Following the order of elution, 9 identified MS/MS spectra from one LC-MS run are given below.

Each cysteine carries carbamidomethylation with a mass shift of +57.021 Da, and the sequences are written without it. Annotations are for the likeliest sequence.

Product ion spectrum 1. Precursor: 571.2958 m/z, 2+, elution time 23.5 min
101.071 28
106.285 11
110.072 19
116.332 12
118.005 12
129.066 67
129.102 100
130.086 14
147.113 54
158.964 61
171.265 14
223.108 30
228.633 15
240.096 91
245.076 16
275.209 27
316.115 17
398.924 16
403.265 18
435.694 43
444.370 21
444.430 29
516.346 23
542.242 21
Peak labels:
147.113  y1
275.209  y2
403.265  y3
516.346  y4
240.096  b2
129.102  y1-H2O
130.086  y1-NH3
316.115  int ADE
101.071  immonium Q
Proposed peptide: [Gln->pyro-Glu]-QQADEALQKK
P(correct): 0.99
Could also be: n/a
Formula: C48H80N14O18
Protein: S46 family peptidase (FUT82_12200, A0A0B7GRI3)
Order taken from the database: Q1-Q2, A3-A6

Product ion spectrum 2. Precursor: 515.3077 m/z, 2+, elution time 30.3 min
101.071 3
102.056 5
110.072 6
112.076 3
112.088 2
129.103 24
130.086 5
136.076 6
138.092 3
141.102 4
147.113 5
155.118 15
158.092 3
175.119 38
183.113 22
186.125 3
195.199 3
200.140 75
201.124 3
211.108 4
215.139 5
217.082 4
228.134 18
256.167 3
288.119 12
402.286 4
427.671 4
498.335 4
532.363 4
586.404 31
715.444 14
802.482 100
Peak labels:
175.119  y1
402.286  y3
586.404  y5
715.444  y6
802.482  y7
228.134  b2
158.092  y1-NH3
498.335  y4-NH3
211.108  b2-NH3
200.140  a2
183.113  int LS-H2O
201.124  int LS
217.082  int SE
288.119  int SEA
102.056  immonium E
112.088  immonium R-NH3
Proposed peptide: NLSEALVKR
P(correct): 0.99
Could also be: n/a
Formula: C44H80N14O14
Protein: Hexokinase (FUT82_04650, A0A0B7GQK8)
Order taken from the database: N1-L2, A5-L6, V7-K8

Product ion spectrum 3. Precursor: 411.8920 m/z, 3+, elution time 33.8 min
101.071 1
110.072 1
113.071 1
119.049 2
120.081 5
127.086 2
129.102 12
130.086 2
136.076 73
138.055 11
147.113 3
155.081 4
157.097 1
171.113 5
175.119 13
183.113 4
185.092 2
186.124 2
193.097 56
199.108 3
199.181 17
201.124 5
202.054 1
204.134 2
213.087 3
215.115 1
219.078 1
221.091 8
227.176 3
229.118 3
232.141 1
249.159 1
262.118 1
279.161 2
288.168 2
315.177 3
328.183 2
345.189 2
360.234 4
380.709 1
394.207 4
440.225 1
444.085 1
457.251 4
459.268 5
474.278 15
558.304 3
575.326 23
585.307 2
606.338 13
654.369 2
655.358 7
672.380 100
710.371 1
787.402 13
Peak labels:
175.119  y1
360.234  y3
474.278  y4
575.326  y5
288.168  y5++
672.380  y6
787.402  y7
394.207  y7++
221.091  b2
457.251  y4-NH3
558.304  y5-NH3
279.161  y5-H2O++
654.369  y6-H2O
655.358  y6-NH3
328.183  y6-NH3++
193.097  a2
171.113  int PT-CO
185.092  int DP-CO
186.124  int GK
199.108  int PT
199.181  int II-CO
201.124  int ID-CO
213.087  int DP
227.176  int II
229.118  int ID
136.076  immonium Y
Proposed peptide: GYIIDPTNGKR
P(correct): 0.99
Could also be: n/a
Formula: C54H88N16O17
Protein: DUF2147 domain-containing protein (FUT82_13195, A0A0B7GRJ3)
Order taken from the database: G1-Y2, G9-K10

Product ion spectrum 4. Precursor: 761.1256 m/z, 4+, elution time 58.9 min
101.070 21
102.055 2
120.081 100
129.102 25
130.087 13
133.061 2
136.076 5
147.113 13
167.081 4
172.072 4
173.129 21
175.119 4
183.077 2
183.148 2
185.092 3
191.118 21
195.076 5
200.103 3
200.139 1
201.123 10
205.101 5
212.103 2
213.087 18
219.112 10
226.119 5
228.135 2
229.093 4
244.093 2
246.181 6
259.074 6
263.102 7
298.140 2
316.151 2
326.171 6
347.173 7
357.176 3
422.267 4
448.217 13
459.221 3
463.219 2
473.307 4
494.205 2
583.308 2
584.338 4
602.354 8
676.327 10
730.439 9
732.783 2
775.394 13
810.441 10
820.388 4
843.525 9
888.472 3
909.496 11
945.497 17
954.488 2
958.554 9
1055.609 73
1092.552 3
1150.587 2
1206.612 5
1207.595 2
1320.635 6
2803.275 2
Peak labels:
147.113  y1
246.181  y2
473.307  y4
602.354  y5
730.439  y6
843.525  y7
422.267  y7++
958.554  y8
1055.609  y9
219.112  b2
347.173  b3
494.205  b4
129.102  y1-H2O
130.087  y1-NH3
584.338  y5-H2O
191.118  a2
185.092  int PD-CO
200.103  int AQ
200.139  int NL-CO
213.087  int PD
228.135  int NL
244.093  int EN
263.102  int FD
298.140  int DSI-H2O
316.151  int DSI
326.171  int DIP
357.176  int ENL
463.219  int DSIF
583.308  int PDIKE
101.070  immonium Q
102.055  immonium E
120.081  immonium F
Proposed peptide: FAQM[Oxidation]SDTQENKDSIFDIPDIKENLVK
P(correct): 0.90
Could also be: n/a
Formula: C132H209N33O47S
Protein: Lipoprotein (FUT82_06000, A0A0B7GR82)
Order taken from the database: F1-A2, S5-I17, N23-L24
Another precursor seems to contribute: SINGGFGLVLDGSER (2+, m/z 760.89): y1 175.119, b2 201.123, y4 448.217, y6 676.327, y7 775.394, y8 888.472, y9 945.497, y12 1206.612

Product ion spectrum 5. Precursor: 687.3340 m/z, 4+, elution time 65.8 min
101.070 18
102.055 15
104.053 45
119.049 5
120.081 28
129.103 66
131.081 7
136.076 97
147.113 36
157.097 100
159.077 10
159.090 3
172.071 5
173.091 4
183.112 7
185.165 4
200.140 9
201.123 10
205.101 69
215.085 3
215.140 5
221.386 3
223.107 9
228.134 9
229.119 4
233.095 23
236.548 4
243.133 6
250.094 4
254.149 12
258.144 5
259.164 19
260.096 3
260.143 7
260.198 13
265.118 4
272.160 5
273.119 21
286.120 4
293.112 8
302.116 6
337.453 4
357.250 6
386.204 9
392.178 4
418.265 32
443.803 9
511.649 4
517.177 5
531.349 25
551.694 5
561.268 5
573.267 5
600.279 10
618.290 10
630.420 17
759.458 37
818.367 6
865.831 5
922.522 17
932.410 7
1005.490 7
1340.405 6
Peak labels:
147.113  y1
260.198  y2
418.265  y4
531.349  y5
630.420  y6
759.458  y7
922.522  y8
233.095  b2
618.290  b6
129.103  y1-H2O
201.123  y4-NH3++
215.085  b2-H2O
302.116  b3-H2O
600.279  b6-H2O
205.101  a2
131.081  int SA-CO
159.077  int SA
172.071  int NG
173.091  int TA
200.140  int NL-CO
228.134  int NL
229.119  int EV
254.149  int LSA-H2O
258.144  int KE
260.143  int MK
265.118  int YE-CO
272.160  int LSA
273.119  int SAN
293.112  int YE
386.204  int KEQ
392.178  int YEV
101.070  immonium Q
102.055  immonium E
104.053  immonium M
136.076  immonium Y
Proposed peptide: TMSANLMTAMKEQENGSYEVLSAIK
P(correct): 0.90
Could also be: n/a
Formula: C115H192N30O41S3
Order taken from the database: T1-M2, S3-L6, M7-S17, S22-A23

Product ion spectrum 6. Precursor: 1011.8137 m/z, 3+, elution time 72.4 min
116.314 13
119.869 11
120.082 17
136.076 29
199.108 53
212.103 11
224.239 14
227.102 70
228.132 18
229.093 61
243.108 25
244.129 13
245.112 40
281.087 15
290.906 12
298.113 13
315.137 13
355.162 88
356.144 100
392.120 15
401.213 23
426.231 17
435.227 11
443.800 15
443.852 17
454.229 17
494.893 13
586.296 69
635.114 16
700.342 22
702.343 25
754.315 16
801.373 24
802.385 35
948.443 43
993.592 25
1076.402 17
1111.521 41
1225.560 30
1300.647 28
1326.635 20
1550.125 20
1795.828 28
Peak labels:
245.112  y2
401.213  y3
586.296  y5
700.342  y6
801.373  y7
948.443  y8
1111.521  y9
1225.560  y10
229.093  b2
227.102  y2-H2O
298.113  b3-H2O
355.162  int QPE
356.144  int PEE
454.229  int PEQV
120.082  immonium F
136.076  immonium Y
Proposed peptide: NNSQPEQVQTLPEELTNYFTNGQRPE
P(correct): 0.90
Could also be: n/a
Formula: C129H197N37O48
Protein: Gfo/Idh/MocA family oxidoreductase (FUT82_16475, A0AAE6IW30)
Order taken from the database: S3-T16, G22-Q23, P25-E26

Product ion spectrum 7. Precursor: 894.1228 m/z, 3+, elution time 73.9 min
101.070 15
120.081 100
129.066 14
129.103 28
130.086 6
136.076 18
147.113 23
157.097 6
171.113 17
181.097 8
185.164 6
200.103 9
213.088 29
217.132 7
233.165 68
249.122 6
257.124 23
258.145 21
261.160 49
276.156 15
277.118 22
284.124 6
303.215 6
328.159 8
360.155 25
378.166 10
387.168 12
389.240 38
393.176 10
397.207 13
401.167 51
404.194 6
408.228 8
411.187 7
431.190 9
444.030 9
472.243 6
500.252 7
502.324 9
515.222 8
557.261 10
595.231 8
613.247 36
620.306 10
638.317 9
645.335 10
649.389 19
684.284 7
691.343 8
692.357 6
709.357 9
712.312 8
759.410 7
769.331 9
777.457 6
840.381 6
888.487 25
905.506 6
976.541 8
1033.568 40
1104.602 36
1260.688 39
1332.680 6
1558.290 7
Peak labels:
147.113  y1
276.156  y2
389.240  y3
502.324  y4
649.389  y5
777.457  y6
905.506  y7
976.541  y8
1033.568  y9
1104.602  y10
1260.688  y12
261.160  b2
408.228  b3
638.317  b5
709.357  b6
129.103  y1-H2O
130.086  y1-NH3
258.145  y2-H2O
888.487  y7-NH3
620.306  b5-H2O
691.343  b6-H2O
233.165  a2
129.066  int AG
157.097  int VG
171.113  int VA
200.103  int AQ
213.088  int PD
249.122  int FE-CO
257.124  int QQ
277.118  int FE
284.124  int APD
328.159  int AQQ
360.155  int FET-H2O
378.166  int FET
401.167  int DPTS
404.194  int QQF
411.187  int PDPT
613.247  int PDPTSD
101.070  immonium Q
120.081  immonium F
Proposed peptide: FIFETAPDPTSDVGVAGAQQFILEK
P(correct): 0.99
Could also be: n/a
Formula: C123H186N28O39
Protein: DUF3798 domain-containing protein (FUT82_04205, A0A0B7GZD5)
Order taken from the database: F1-I2, E4-T5, P7-V13, G14-V15

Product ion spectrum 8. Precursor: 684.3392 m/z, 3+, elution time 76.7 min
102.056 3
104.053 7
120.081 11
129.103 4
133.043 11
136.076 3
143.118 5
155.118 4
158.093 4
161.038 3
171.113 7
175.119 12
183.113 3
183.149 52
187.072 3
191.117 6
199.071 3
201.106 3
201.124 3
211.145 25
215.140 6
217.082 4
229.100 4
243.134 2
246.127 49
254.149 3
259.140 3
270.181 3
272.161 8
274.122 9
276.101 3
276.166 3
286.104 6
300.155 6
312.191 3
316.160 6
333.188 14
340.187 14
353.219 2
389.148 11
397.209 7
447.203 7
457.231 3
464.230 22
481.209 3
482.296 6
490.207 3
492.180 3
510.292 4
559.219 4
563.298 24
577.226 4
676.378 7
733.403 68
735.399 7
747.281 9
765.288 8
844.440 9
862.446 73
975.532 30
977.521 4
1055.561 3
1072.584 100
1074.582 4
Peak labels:
175.119  y1
276.166  y2
333.188  y3
464.230  y4
563.298  y5
676.378  y6
733.403  y7
862.446  y8
975.532  y9
1072.584  y10
274.122  b2
389.148  b3
577.226  b5
765.288  b7
158.093  y1-NH3
259.140  y2-NH3
316.160  y3-NH3
447.203  y4-NH3
844.440  y8-H2O
1055.561  y10-NH3
559.219  b5-H2O
747.281  b7-H2O
133.043  a1
246.127  a2
143.118  int GL-CO
171.113  int GL
183.149  int PL-CO
187.072  int EG
199.071  int DT-H2O
211.145  int PL
215.140  int LT
217.082  int DT
243.134  int LE
254.149  int GLT-H2O
270.181  int GLV
272.161  int GLT
276.101  int SMG
300.155  int LEG
312.191  int LTP
340.187  int PLE
397.209  int PLEG
510.292  int PLEGL
102.056  immonium E
104.053  immonium M
Proposed peptide: CIDTSMGLTPLEGLVMGTR
P(correct): 0.99
Could also be: n/a
Formula: C85H147N23O29S3
Protein: Acetate kinase (ackA, A0A0B7H073)
Order taken from the database: C1-I2, T4-S5, M6-G7, L8-T9

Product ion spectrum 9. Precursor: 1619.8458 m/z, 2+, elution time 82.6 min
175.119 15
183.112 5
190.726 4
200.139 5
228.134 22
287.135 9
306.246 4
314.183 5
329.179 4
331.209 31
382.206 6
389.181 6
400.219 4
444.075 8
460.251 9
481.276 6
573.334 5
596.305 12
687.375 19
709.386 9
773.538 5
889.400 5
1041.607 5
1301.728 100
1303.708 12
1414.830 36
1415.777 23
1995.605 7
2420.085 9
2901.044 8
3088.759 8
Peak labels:
175.119  y1
331.209  y3
460.251  y4
573.334  y5
687.375  y6
1041.607  y9
1301.728  y11
228.134  b3
314.183  y3-NH3
481.276  b6-H2O
596.305  b7-NH3
709.386  b8-NH3
200.139  a3
287.135  int TAN
389.181  int PYQ
400.219  int TANI
Proposed peptide: GAVVTANIYNTADNSSFVLPYQLLNIEGVR
P(correct): 0.90
Could also be: n/a
Formula: C145H228N38O46
Protein: 5'-nucleotidase, C-terminal domain protein (Modular protein) (FUT82_02800, A0A0B7GW18)
Order taken from the database: G1-V3, V4-L19, P20-Y21, Q22-L24, G28-V29

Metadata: Recorded for this sample: material: cell pellet. Proteolysis was carried out with trypsin. Recorded on Q Exactive.